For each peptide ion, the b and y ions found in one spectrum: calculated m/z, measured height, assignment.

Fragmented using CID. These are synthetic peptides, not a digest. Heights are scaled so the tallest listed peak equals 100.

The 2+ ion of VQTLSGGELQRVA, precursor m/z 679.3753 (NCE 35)
189.123   1 "y2+" / 228.134   14 "b2+" / 329.182   12 "b3+" / 345.224   18 "y3+" / 358.208   1 "y6++" / 415.230   4 "y8++" / 442.266   7 "b4+" / 473.283   18 "y4+" / 515.288   3 "y10++" / 529.298   15 "b5+" /
565.812   18 "y11++" / 585.317   56 "b11++" / 586.320   25 "b6+" / 586.367   25 "y5+" / 629.841   13 "y12++" / 634.852   100 "b12++" / 643.341   21 "b7+" / 715.410   7 "y6+" / 772.384   22 "b8+" / 772.431   22 "y7+" /
829.453   73 "y8+" / 885.468   8 "b9+" / 916.485   77 "y9+" / 1013.526   16 "b10+" / 1029.569   21 "y10+" / 1130.616   62 "y11+" / 1169.627   4 "b11+" / 1268.696   1 "b12+"

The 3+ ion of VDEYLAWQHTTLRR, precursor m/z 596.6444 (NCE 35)
175.119   1 "y1+" / 215.103   8 "b2+" / 273.180   1 "y4++" / 323.703   1 "y5++" / 331.220   1 "y2+" / 344.145   5 "b3+" / 392.233   2 "y6++" / 444.304   1 "y3+" / 456.262   4 "y7++" / 507.209   4 "b4+" /
545.352   2 "y4+" / 549.302   24 "y8++" / 571.767   1 "b9++" / 584.820   31 "y9++" / 620.293   2 "b5+" / 622.291   1 "b10++" / 641.362   26 "y10++" / 646.399   1 "y5+" / 672.815   1 "b11++" / 691.330   2 "b6+" /
722.894   46 "y11++" / 729.357   1 "b12++" / 783.458   1 "y6+" / 787.415   100 "y12++" / 807.407   2 "b13++" / 844.929   62 "y13++" / 877.409   1 "b7+" / 1005.468   1 "b8+" / 1142.526   1 "b9+" / 1243.574   1 "b10+" /
1457.706   1 "b12+"

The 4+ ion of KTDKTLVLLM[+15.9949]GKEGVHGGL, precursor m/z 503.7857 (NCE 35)
158.429   1 "b4+++" / 173.092   1 "b3++" / 189.123   1 "y2+" / 229.806   2 "b6+++" / 230.150   2 "b2+" / 237.140   1 "b4++" / 246.145   4 "y3+" / 262.829   1 "b7+++" / 266.149   1 "y8+++" / 270.150   2 "y6++" /
285.156   1 "y9+++" / 287.663   1 "b5++" / 300.524   1 "b8+++" / 334.168   1 "y10+++" / 338.218   1 "b9+++" / 344.205   9 "b6++" / 345.177   7 "b3+" / 371.862   10 "y11+++" / 383.204   7 "y4+" / 393.740   10 "b7++" /
398.719   2 "y8++" / 406.237   2 "b11+++" / 409.557   8 "y12+++" / 427.230   9 "y9++" / 442.580   18 "y13+++" / 448.935   4 "b12+++" / 450.282   8 "b8++" / 473.272   34 "b4+" / 480.274   9 "y14+++" / 482.272   11 "y5+" /
506.824   1 "b9++" / 513.957   3 "y15+++" / 539.294   9 "y6+" / 556.655   10 "y16+++" / 557.290   26 "y11++" / 574.320   4 "b5+" / 580.341   7 "b10++" / 589.666   25 "b16+++" / 594.998   9 "y17+++" / 608.673   9 "b17+++" /
608.852   9 "b11++" / 613.832   54 "y12++" / 627.680   13 "b18+++" / 628.680   100 "y18+++" / 663.366   79 "y13++" / 668.336   9 "y7+" / 687.404   6 "b6+" / 719.908   22 "y14++" / 737.421   1 "b13++" / 770.432   9 "y15++" /
786.472   2 "b7+" / 796.431   2 "y8+" / 815.466   1 "b15++" / 834.479   2 "y16++" / 853.453   6 "y9+" / 891.993   1 "y17++" / 899.556   1 "b8+" / 912.506   1 "b17++" / 1000.488   2 "y10+" / 1012.640   1 "b9+" /
1113.572   1 "y11+" / 1159.676   1 "b10+" / 1216.697   1 "b11+" / 1226.656   1 "y12+"

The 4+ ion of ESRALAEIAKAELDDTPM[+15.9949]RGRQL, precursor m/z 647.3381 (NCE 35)
187.095   1 "b3++" / 208.634   1 "y3++" / 217.082   1 "b2+" / 237.145   1 "y4++" / 259.478   1 "y6+++" / 260.160   1 "y2+" / 279.156   1 "b5++" / 315.196   1 "y5++" / 357.205   1 "b10+++" / 373.183   1 "b3+" /
379.196   1 "b7++" / 380.884   1 "b11+++" / 388.713   1 "y6++" / 402.196   1 "y10+++" / 416.262   1 "y3+" / 423.898   1 "b12+++" / 435.738   2 "b8++" / 437.240   1 "y7++" / 444.220   1 "b4+" / 461.593   1 "b13+++" /
471.256   1 "b9++" / 473.283   2 "y4+" / 482.905   1 "y12+++" / 487.764   80 "y8++" / 499.935   1 "b14+++" / 506.584   1 "y13+++" / 535.304   2 "b10++" / 538.277   1 "b15+++" / 545.277   24 "y9++" / 549.282   8 "y14+++" /
557.304   4 "b5+" / 570.822   11 "b11++" / 571.960   2 "b16+++" / 572.961   1 "y15+++" / 602.791   3 "y10++" / 604.311   3 "b17+++" / 610.656   13 "y16+++" / 628.341   11 "b6+" / 629.384   7 "y5+" / 635.344   3 "b12++" /
653.323   1 "b18+++" / 659.333   7 "y11++" / 677.349   2 "y18+++" / 691.886   6 "b13++" / 705.356   2 "b19+++" / 723.854   9 "y12++" / 724.364   9 "b20+++" / 749.399   20 "b14++" / 757.384   21 "b7+" / 759.372   54 "y13++" /
776.397   3 "b21+++" / 776.420   3 "y6+" / 790.757   4 "y21+++" / 806.912   100 "b15++" / 819.767   2 "y22+++" / 823.420   16 "y14++" / 857.436   4 "b16++" / 858.939   11 "y15++" / 870.468   14 "b8+" / 873.472   1 "y7+" /
905.963   2 "b17++" / 915.481   2 "y16++" / 941.505   23 "b9+" / 974.520   2 "y8+" / 979.480   1 "b18++" / 1015.520   1 "y18++" / 1057.531   1 "b19++" / 1069.600   3 "b10+" / 1089.547   1 "y9+" / 1107.581   1 "y20++" /
1140.637   1 "b11+" / 1185.632   1 "y21++" / 1204.574   1 "y10+" / 1269.680   1 "b12+" / 1497.791   1 "b14+" / 1612.818   1 "b15+"

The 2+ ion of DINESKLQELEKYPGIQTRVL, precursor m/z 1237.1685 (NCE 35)
343.161   1 "b3+" / 387.271   1 "y3+" / 472.204   2 "b4+" / 488.319   2 "y4+" / 559.236   2 "b5+" / 616.378   7 "y5+" / 650.325   1 "b11++" / 652.372   1 "y11++" / 687.331   2 "b6+" / 714.372   1 "b12++" /
729.462   2 "y6+" / 773.435   1 "y13++" / 786.483   4 "y7+" / 800.415   7 "b7+" / 837.465   1 "y14++" / 844.430   1 "b14++" / 883.536   100 "y8+" / 928.473   4 "b8+" / 929.483   4 "b16++" / 993.513   2 "b17++" /
1046.599   46 "y9+" / 1057.516   6 "b9+" / 1066.092   1 "y18++" / 1122.087   1 "b19++" / 1123.113   9 "y19++" / 1170.600   6 "b10+" / 1171.621   21 "b20++" / 1174.694   24 "y10+"

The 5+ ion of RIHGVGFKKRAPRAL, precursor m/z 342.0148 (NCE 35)
132.102   1 "y1+" / 135.600   1 "b2++" / 136.422   2 "b3+++" / 180.124   1 "y3++" / 188.452   1 "b5+++" / 203.139   1 "y2+" / 204.129   17 "b3++" / 228.650   4 "y4++" / 232.640   4 "b4++" / 256.482   1 "b7+++" /
264.169   13 "y5++" / 270.192   23 "b2+" / 271.180   7 "y7+++" / 282.174   5 "b5++" / 299.180   5 "b8+++" / 310.685   19 "b6++" / 341.879   1 "b9+++" / 342.219   1 "y6++" / 359.240   11 "y3+" / 362.901   3 "y9+++" /
381.908   16 "y10+++" / 384.219   6 "b7++" / 393.912   3 "b10+++" / 406.267   34 "y7++" / 407.251   24 "b3+" / 414.931   10 "y11+++" / 417.591   6 "b11+++" / 433.938   100 "y12+++" / 448.267   5 "b8++" / 456.293   13 "y4+" /
464.273   8 "b4+" / 470.314   9 "y8++" / 479.625   9 "y13+++" / 501.976   1 "b13+++" / 512.314   1 "b9++" / 527.330   2 "y5+" / 543.848   2 "y9++" / 572.359   20 "y10++" / 590.365   1 "b10++" / 620.363   4 "b6+" /
621.893   1 "y11++" / 650.404   1 "y12++" / 767.431   1 "b7+"

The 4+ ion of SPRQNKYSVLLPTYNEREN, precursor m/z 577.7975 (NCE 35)
171.100   1 "b3++" / 185.092   1 "b2+" / 262.103   1 "y2+" / 274.127   1 "y4++" / 292.151   1 "b5++" / 292.156   1 "b7+++" / 331.149   3 "y5++" / 341.193   3 "b3+" / 354.189   1 "b9+++" / 356.198   7 "b6++" /
391.884   2 "b10+++" / 412.680   6 "y6++" / 418.204   6 "y3+" / 429.579   9 "b11+++" / 437.730   11 "b7++" / 461.930   6 "b12+++" / 463.204   3 "y7++" / 469.252   2 "b4+" / 481.246   3 "b8++" / 495.612   12 "b13+++" /
511.731   29 "y8++" / 530.780   7 "b9++" / 547.247   9 "y4+" / 549.967   6 "b14+++" / 583.295   3 "b5+" / 587.322   23 "b10++" / 587.981   23 "b15+++" / 613.979   1 "y15+++" / 624.815   2 "y10++" / 630.995   9 "b16+++" /
643.864   100 "b11++" / 656.666   2 "y16+++" / 661.290   32 "y5+" / 674.349   1 "y11++" / 692.391   4 "b12++" / 708.699   5 "y17+++" / 711.390   6 "b6+" / 717.865   3 "y12++" / 726.043   8 "b18+++" / 742.915   21 "b13++" /
799.396   11 "y13++" / 824.353   11 "y6+" / 824.446   11 "b14++" / 863.444   1 "y14++" / 874.453   1 "b7+" / 881.468   1 "b15++" / 920.465   1 "y15++" / 925.401   2 "y7+" / 961.485   1 "b8+" / 984.495   1 "y16++" /
1022.454   2 "y8+" / 1060.553   1 "b9+" / 1088.561   1 "b18++"